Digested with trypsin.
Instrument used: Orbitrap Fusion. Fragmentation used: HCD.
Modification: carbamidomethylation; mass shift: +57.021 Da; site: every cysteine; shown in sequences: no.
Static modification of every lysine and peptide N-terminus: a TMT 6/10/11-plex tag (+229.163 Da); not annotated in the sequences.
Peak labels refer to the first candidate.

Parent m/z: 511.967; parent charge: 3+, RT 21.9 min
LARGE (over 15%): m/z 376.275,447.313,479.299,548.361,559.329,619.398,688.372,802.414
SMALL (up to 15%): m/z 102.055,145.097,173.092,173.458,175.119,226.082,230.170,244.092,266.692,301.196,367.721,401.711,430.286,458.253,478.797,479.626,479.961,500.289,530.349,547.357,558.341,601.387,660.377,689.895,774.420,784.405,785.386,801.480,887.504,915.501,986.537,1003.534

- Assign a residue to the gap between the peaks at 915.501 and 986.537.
  Observed 71.036, residue mass 71.037, matched to alanine (A).

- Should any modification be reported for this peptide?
  No reportable modification.

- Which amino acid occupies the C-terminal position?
  Lysine [K].

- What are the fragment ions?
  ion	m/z
imm E	102.055
internal-AT-CO	145.097
internal-AT	173.092
internal-EN-H2O	226.082
tag ion	230.170
internal-EN	244.092
y4-H2O++	301.196
y1	376.275
b2	430.286
y2	447.313
y3-H2O	530.349
y3	548.361
b3	559.329
y4-H2O	601.387
y4	619.398
a4	660.377
b4	688.372
a5	774.420
b5-H2O	784.405
b5-NH3	785.386
b5	802.414
a6	887.504
b6	915.501
b7	986.537

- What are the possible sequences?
  SLEENLATAK
ID confidence: 0.99
Could also be: none

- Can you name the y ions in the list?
  y1, y2, y3 and y4.